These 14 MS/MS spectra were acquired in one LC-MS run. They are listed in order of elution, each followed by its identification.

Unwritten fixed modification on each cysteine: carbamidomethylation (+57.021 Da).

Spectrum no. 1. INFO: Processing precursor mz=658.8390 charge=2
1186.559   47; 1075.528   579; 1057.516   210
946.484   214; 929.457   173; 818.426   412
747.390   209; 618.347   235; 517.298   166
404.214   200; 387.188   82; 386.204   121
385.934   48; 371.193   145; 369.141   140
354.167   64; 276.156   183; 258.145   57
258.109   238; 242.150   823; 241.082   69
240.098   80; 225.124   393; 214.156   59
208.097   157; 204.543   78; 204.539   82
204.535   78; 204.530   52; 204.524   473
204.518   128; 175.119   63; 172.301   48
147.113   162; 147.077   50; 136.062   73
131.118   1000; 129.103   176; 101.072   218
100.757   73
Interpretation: LQEQAETLQEK 99%
Mods: none | Calculated mass: 1315.6620 Da | Matched intensity: 67%
Annotated peaks: {"imm(Q)": 101.072, "y1-H2O": 129.103, "y1": 147.113, "a2": 214.156, "b2-NH3": 225.124, "int QE-H2O": 240.098, "b2": 242.150, "int QE": 258.109, "y2-H2O": 258.145, "y2": 276.156, "b3-NH3": 354.167, "b3": 371.193, "y3-H2O": 386.204, "y3-NH3": 387.188, "y3": 404.214, "y4": 517.298, "y5": 618.347, "y6": 747.390, "y7": 818.426, "y8-NH3": 929.457, "y8": 946.484, "y9-H2O": 1057.516, "y9": 1075.528, "y10-NH3": 1186.559}

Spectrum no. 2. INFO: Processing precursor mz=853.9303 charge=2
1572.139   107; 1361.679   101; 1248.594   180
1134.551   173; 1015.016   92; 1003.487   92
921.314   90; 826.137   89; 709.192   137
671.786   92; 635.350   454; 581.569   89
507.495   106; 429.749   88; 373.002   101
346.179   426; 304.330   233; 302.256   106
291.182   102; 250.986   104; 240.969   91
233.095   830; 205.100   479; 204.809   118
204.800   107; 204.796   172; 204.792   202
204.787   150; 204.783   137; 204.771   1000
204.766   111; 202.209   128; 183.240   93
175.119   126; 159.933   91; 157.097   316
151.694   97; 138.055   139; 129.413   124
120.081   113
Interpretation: TMIINNQQEPTVYR 90%
Mods: none | Calculated mass: 1705.8458 Da | Matched intensity: 38%
Annotated peaks: {"y1": 175.119, "a2": 205.100, "b2": 233.095, "b3": 346.179, "y5": 635.350, "y8-NH3": 1003.487, "y9": 1134.551, "y10": 1248.594, "y11": 1361.679}

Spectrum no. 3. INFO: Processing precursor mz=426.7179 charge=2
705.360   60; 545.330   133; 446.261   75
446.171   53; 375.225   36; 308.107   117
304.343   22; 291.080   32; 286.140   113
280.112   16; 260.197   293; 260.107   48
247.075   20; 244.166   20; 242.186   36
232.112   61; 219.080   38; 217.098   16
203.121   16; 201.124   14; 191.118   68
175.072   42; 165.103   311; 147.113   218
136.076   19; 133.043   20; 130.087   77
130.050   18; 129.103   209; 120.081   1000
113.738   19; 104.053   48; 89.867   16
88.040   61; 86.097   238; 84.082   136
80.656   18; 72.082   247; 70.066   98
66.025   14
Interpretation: FCVADLK 99%
Mods: only the fixed ones | Calculated mass: 851.4211 Da | Matched intensity: 79%
Annotated peaks: {"imm(V)": 72.082, "imm(K-NH3)": 84.082, "imm(L/I)": 86.097, "imm(D)": 88.040, "imm(F)": 120.081, "y1-H2O": 129.103, "y1-NH3": 130.087, "imm(C(cam))": 133.043, "y1": 147.113, "int CV-CO": 232.112, "y2-H2O": 242.186, "int CV": 260.107, "y2": 260.197, "a2": 280.112, "int VAD": 286.140, "b2": 308.107, "y3": 375.225, "int CVAD": 446.171, "y4": 446.261, "y5": 545.330, "y6": 705.360}

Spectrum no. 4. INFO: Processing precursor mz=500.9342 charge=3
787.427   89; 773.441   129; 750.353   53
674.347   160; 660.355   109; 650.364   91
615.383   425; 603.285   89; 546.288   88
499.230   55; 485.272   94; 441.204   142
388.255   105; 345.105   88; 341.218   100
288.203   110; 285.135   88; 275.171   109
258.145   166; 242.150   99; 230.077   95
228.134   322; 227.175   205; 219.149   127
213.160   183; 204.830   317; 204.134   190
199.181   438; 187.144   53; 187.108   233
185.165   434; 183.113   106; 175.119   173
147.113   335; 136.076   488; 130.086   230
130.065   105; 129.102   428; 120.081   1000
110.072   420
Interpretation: LVDNDDTILNLQK 90%
Mods: none | Calculated mass: 1499.7831 Da | Matched intensity: 33%
Annotated peaks: {"y1-H2O": 129.102, "y1-NH3": 130.086, "y1": 147.113, "a2": 185.165, "b2": 213.160, "y2-NH3": 258.145, "y2": 275.171, "int ILN": 341.218, "int DND": 345.105, "y3": 388.255, "y4-NH3": 485.272, "y5": 615.383}

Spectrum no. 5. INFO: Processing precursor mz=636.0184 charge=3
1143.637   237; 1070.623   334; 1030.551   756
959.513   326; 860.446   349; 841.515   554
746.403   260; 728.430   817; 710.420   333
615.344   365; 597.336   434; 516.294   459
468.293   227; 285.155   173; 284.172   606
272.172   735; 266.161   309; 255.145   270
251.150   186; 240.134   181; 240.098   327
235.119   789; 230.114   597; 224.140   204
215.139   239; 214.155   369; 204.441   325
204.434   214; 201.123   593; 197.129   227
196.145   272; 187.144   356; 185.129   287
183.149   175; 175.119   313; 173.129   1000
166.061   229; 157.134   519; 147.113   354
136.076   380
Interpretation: LAQQGVTLEQQIEAIHK 90%
Mods: none | Calculated mass: 1905.0320 Da | Matched intensity: 20%
Annotated peaks: {"y1": 147.113, "a2": 157.134, "b2": 185.129, "y2-H2O": 266.161, "y2": 284.172, "y4": 468.293, "b6": 597.336, "y6": 710.420}

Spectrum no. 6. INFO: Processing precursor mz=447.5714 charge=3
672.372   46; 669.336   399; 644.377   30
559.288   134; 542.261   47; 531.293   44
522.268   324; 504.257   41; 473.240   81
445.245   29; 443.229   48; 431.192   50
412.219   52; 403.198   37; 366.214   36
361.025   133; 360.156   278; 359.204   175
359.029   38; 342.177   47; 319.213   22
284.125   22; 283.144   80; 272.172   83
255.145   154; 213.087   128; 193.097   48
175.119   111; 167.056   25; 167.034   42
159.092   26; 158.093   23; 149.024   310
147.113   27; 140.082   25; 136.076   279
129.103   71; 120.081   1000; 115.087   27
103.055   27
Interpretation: KAPDFIFYSPR 99%
Mods: none | Calculated mass: 1339.6925 Da | Matched intensity: 77%
Annotated peaks: {"imm(F)": 120.081, "imm(Y)": 136.076, "y1-NH3": 158.093, "y1": 175.119, "int PD": 213.087, "y2-NH3": 255.145, "y2": 272.172, "int APD": 284.125, "y3-NH3": 342.177, "y3": 359.204, "int PDF": 360.156, "b4": 412.219, "int APDF": 431.192, "int PDFI": 473.240, "y4-H2O": 504.257, "y4": 522.268, "a5": 531.293, "b5-NH3": 542.261, "b5": 559.288, "a6": 644.377, "y5": 669.336, "b6": 672.372}

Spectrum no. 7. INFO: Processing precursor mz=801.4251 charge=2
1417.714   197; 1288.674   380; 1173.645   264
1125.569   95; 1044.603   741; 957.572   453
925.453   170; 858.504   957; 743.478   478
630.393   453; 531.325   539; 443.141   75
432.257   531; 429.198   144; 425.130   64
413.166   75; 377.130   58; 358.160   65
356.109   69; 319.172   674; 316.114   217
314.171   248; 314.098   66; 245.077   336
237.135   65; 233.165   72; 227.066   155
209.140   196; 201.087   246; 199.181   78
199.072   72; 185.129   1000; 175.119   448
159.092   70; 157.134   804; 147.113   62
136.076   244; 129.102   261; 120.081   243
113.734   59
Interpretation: LAEDESVDLVVIGSR 99%
Mods: none | Calculated mass: 1600.8308 Da | Matched intensity: 81%
Annotated peaks: {"a2": 157.134, "y1": 175.119, "b2": 185.129, "int AE": 201.087, "int ED-H2O": 227.066, "int ED": 245.077, "b3": 314.171, "int AED": 316.114, "y3": 319.172, "b4": 429.198, "y4": 432.257, "y5": 531.325, "y6": 630.393, "y7": 743.478, "y8": 858.504, "y9": 957.572, "y10": 1044.603, "y11": 1173.645, "y12": 1288.674, "y13": 1417.714}

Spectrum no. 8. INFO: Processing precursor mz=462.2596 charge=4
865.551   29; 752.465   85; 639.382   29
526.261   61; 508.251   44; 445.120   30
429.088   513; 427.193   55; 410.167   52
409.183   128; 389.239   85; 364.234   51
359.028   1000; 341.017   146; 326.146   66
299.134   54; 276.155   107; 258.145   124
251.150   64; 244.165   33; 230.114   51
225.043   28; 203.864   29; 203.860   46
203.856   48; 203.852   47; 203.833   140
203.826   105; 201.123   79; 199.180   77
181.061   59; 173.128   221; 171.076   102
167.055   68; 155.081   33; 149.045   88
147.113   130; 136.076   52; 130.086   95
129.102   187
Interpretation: QSGATVATQHLIHLLEK 90%
Mods: none | Calculated mass: 1845.0108 Da | Matched intensity: 24%
Annotated peaks: {"y1-H2O": 129.102, "y1-NH3": 130.086, "y1": 147.113, "y2-H2O": 258.145, "y2": 276.155, "b4-H2O": 326.146, "y3": 389.239, "b5-H2O": 427.193, "b6-H2O": 526.261, "y5": 639.382, "y6": 752.465, "y7": 865.551}

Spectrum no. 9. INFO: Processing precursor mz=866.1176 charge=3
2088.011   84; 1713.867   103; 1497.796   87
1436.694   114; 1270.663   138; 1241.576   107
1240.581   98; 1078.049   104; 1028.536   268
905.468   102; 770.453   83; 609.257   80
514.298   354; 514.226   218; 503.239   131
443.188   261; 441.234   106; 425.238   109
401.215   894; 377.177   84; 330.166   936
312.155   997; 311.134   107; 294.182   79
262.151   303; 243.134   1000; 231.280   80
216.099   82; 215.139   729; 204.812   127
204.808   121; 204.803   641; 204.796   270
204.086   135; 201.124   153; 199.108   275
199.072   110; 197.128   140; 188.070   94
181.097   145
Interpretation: IESLPTLESENLEIEEQKLPER 90%
Mods: none | Calculated mass: 2595.3279 Da | Matched intensity: 63%
Annotated peaks: {"int PT-H2O": 181.097, "int PT": 199.108, "int SL": 201.124, "a2": 215.139, "b2": 243.134, "b3-H2O": 312.155, "b3": 330.166, "y3": 401.215, "b4-H2O": 425.238, "int PTLE": 441.234, "y4": 514.298, "y6": 770.453, "y8": 1028.536, "y10": 1270.663, "y12": 1497.796, "y14": 1713.867}

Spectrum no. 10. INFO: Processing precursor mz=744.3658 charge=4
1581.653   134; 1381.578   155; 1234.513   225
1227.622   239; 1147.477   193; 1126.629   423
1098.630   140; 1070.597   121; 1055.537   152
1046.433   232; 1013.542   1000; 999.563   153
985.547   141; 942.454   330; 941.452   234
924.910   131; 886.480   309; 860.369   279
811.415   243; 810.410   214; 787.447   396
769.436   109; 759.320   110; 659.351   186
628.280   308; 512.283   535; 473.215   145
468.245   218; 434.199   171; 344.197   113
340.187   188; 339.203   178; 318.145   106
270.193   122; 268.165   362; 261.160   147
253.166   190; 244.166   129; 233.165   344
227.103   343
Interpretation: IRPGYLSPELPAVAEFSTGETMGHSGDR 90%
Mods: none | Calculated mass: 2973.4291 Da | Matched intensity: 62%
Annotated peaks: {"int PE": 227.103, "b2-NH3": 253.166, "int PAV": 268.165, "b2": 270.193, "int PGY": 318.145, "int PAVA": 339.203, "int PEL": 340.187, "y4": 434.199, "int PAVAE": 468.245, "y6": 628.280, "y7": 759.320, "b7-H2O": 769.436, "b7": 787.447, "y8": 860.369, "y18^2+": 924.910, "a9": 985.547, "b9": 1013.542, "y10": 1046.433, "a10": 1098.630, "b10": 1126.629, "y11": 1147.477, "y12": 1234.513, "y13": 1381.578, "y15": 1581.653}

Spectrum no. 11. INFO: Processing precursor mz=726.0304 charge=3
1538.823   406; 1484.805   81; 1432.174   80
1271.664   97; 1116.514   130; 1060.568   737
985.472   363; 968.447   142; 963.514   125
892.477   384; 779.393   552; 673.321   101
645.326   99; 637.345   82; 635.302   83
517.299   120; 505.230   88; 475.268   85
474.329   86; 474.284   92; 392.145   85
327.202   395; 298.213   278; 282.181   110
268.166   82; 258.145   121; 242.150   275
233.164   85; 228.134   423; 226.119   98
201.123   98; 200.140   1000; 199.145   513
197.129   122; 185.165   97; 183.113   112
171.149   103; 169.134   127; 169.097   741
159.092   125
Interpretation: QILHYSNEMPAIFDELQK 90%
Mods: none | Calculated mass: 2175.0670 Da | Matched intensity: 40%
Annotated peaks: {"b2": 242.150, "y2-NH3": 258.145, "int PAI": 282.181, "int FDE": 392.145, "b4-H2O": 474.284, "b4-NH3": 475.268, "int IFDE": 505.230, "y4": 517.299, "b5-H2O": 637.345, "int PAIFDE": 673.321, "y6": 779.393, "y7": 892.477, "y8": 963.514, "b8-NH3": 968.447, "b8": 985.472, "y9": 1060.568, "b9": 1116.514}

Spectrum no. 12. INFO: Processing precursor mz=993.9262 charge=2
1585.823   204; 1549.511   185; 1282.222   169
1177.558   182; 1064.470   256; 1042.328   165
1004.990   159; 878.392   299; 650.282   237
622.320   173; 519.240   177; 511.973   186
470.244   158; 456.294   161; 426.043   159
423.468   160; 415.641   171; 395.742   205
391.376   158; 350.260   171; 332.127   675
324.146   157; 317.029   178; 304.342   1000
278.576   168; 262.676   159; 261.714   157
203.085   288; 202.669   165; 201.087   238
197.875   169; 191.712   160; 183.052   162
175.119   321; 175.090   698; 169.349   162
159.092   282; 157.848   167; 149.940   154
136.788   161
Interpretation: MAEYADELWDLMQDEK 90%
Mods: none | Calculated mass: 1985.8387 Da | Matched intensity: 33%
Annotated peaks: {"imm(W)": 159.092, "a2": 175.090, "b2": 203.085, "b3": 332.127, "y4": 519.240, "y5": 650.282, "y7": 878.392, "y8": 1064.470, "y9": 1177.558}

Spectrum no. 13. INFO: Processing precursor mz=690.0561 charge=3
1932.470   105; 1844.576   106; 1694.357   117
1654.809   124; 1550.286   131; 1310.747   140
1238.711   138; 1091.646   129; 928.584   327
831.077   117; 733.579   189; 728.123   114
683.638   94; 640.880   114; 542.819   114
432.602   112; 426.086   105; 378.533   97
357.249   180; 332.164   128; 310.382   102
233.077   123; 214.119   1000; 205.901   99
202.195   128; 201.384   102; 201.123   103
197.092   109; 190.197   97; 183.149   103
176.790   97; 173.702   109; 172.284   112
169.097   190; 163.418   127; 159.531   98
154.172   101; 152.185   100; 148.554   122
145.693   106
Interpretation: VNITSIMAFYTGITAKPLK 90%
Mods: none | Calculated mass: 2067.1438 Da | Matched intensity: 35%
Annotated peaks: {"b2-NH3": 197.092, "b2": 214.119, "int SIM": 332.164, "y3": 357.249, "y9": 928.584, "y10": 1091.646, "y11": 1238.711}

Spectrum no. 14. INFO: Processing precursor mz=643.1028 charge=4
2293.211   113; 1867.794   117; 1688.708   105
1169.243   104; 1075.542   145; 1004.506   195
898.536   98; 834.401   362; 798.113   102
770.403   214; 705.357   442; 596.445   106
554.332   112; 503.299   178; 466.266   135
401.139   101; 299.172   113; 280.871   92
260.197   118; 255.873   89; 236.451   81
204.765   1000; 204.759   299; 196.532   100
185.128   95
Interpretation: ASGKPITDLTVAQVLAAVESDGWLK 90%
Mods: none | Calculated mass: 2568.3799 Da | Matched intensity: 43%
Annotated peaks: {"int LA": 185.128, "y2": 260.197, "int VAQ": 299.172, "y4": 503.299, "b6": 554.332, "y6": 705.357, "b8": 770.403, "y7": 834.401, "y9": 1004.506, "y10": 1075.542}

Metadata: The peptides result from digestion with trypsin. Spectrometer: Q Exactive.